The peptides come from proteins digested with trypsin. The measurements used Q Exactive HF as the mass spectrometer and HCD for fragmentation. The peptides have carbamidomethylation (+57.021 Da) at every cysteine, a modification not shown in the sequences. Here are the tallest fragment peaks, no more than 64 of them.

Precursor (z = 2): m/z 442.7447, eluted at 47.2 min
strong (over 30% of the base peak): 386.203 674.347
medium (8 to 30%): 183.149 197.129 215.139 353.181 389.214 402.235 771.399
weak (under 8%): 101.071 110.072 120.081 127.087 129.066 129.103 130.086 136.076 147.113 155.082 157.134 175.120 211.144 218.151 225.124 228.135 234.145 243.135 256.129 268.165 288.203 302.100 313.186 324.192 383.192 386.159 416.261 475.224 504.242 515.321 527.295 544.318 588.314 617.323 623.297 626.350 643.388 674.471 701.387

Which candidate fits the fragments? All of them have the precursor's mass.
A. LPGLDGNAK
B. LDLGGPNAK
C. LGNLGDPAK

Select A (LPGLDGNAK).

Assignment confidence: near certain
Matched peaks: [(147.113, "y1 +K"), (218.151, "y2 +A"), (389.214, "y4 +GN"), (504.242, "y5 +D"), (617.323, "y6 +L"), (674.347, "y7 +G"), (771.399, "y8 +P"), (386.203, "y8 2+"), (211.144, "b2 +LP"), (268.165, "b3 +G"), (129.103, "y1-H2O"), (130.086, "y1-NH3"), (183.149, "a2"), (127.087, "internal PG-CO"), (155.082, "internal PG"), (383.192, "internal PGLD")]